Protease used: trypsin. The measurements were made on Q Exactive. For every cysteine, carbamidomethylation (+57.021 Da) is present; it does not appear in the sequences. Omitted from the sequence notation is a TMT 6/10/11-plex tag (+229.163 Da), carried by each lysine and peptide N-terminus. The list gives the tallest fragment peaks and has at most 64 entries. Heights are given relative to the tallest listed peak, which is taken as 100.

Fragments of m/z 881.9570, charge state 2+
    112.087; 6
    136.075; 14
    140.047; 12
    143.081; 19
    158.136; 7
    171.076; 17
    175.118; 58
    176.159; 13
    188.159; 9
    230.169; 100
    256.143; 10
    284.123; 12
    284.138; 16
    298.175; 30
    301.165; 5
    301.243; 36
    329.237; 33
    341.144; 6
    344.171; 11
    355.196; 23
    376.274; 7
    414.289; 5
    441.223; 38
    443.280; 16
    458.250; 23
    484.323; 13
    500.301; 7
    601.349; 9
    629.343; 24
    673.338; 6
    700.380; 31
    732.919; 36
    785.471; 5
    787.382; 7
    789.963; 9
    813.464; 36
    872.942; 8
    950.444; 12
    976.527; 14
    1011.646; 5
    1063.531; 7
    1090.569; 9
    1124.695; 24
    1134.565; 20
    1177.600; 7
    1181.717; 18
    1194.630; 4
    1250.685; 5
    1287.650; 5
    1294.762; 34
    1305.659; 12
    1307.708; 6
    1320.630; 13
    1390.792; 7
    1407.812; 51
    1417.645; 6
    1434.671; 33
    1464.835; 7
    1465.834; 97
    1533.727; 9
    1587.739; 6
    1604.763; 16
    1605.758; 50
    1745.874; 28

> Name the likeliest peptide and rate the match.
VNGEAIYNSQPWR
Est. probability: 99%

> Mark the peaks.
imm R-NH3 (112.087); imm Y (136.075); y1 (175.118); cleaved tag (230.169); a1 (301.243); b1 (329.237); y2-NH3 (344.171); y3-NH3 (441.223); b2 (443.280); y3 (458.250); b3 (500.301); a4 (601.349); b4 (629.343); y5 (673.338); b5 (700.380); a6 (785.471); y6 (787.382); b6 (813.464); parent-H2O++ (872.942); y7 (950.444); b7 (976.527); y8 (1063.531); b8 (1090.569); y9 (1134.565); b9 (1177.600); b10-H2O (1287.650); b10 (1305.659); y11 (1320.630); y12-NH3 (1417.645); y12 (1434.671)

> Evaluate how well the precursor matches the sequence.
A theoretical m/z of 881.9573 puts the error at -0.4 ppm.

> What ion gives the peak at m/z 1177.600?
The identity of the m/z 1177.600 peak is b9: the first 9 residues (VNGEAIYNS), charge 1+.

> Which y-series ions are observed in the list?
y1, y3, y5, y6, y7, y8, y9, y11 and y12.